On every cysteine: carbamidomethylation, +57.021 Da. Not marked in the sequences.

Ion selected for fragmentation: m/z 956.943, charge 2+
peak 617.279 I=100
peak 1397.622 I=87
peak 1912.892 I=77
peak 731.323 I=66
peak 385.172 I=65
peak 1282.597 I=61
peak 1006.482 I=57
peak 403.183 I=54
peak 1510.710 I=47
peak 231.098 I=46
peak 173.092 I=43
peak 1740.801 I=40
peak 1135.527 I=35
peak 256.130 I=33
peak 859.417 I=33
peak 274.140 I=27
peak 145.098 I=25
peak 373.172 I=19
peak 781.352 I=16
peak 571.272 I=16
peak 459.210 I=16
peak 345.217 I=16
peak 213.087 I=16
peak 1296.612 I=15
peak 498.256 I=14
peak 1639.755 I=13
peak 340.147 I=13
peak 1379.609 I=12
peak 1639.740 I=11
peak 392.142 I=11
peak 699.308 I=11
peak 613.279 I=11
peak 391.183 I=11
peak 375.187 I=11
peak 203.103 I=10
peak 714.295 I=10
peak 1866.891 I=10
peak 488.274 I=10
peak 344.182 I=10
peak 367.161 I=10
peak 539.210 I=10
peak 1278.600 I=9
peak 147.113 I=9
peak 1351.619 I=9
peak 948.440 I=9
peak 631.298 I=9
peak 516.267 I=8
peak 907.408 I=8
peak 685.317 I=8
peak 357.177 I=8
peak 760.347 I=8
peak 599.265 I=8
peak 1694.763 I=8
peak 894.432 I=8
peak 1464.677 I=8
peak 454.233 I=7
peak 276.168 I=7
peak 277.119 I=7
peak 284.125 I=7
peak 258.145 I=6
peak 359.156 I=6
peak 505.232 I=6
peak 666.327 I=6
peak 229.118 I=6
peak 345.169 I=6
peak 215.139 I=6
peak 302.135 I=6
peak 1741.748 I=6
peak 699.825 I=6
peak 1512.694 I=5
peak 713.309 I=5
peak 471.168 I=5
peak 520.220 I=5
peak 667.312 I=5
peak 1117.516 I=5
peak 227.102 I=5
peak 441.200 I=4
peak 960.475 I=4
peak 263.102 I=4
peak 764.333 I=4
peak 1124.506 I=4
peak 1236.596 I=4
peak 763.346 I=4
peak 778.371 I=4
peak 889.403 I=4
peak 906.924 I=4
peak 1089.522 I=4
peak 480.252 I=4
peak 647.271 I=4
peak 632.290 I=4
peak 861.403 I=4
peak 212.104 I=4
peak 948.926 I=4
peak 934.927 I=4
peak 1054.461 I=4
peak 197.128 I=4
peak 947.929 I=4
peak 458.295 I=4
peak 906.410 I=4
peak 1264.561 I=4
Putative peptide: TATEIDFEFKNPES(fo)EK
Reliability: fairly high
Modifications: formylation on S14; Formula: C84H125N19O32; Monoisotopic mass: 1911.8738 Da; Matched intensity: 79%; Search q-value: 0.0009; Source protein: Biotin carboxylase (SMACR_09567, A0A8S8ZG96); Organism: Sordaria macrospora; Measured neutral mass: 1911.871 Da; Stretches of unproven order: T1-A2, P12-E13, S14-E15
Peak identities: a2 145.098 | y1 147.113 | b2 173.092 | int TE-28 203.103 | int NP 212.104 | int TE-18 213.087 | int PE 227.102 | int ID 229.118 | int TE 231.098 | b3-18 256.130 | y2-18 258.145 | int DF 263.102 | b3 274.140 | int FE 277.119 | int ATE-18 284.125 | int ATE 302.135 | int TEI 344.182 | y3-18 373.172 | a4 375.187 | b4-18 385.172 | y3 391.183 | b4 403.183 | int TEID 459.210 | a5 488.274 | b5-18 498.256 | int EIDF 505.232 | b5 516.267 | int DFEF 539.210 | y5-18 599.265 | b6-18 613.279 | y5 617.279 | b6 631.298 | y6-18 713.309 | y6-17 714.295 | y6 731.323 | b7-18 760.347 | y7 859.417 | b8-18 889.403 | b8 907.408 | precursor-17^2+ 948.440 | y8 1006.482 | y9-18 1117.516 | y9 1135.527 | b11-18 1278.600 | y10 1282.597 | b11 1296.612 | y11-18 1379.609 | y11 1397.622 | y12 1510.710 | y13 1639.755 | y14 1740.801 | precursor 1912.892

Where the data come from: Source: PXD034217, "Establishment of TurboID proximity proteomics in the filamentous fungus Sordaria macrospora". Sample origin: Sordaria macrospora. Experimental condition: material: mycelium; medium: Sordaria Westergaard's medium with 50 nM biotin and 40 mg/L arginine; time: 4 days growth; treatment: biotin boost 10 µM, 30 min; extract: biotin affinity purification (Strep-Tactin). Digestion: trypsin. Instrument = Q Exactive HF. Charge deconvolution was applied to those fragments whose charge was readable.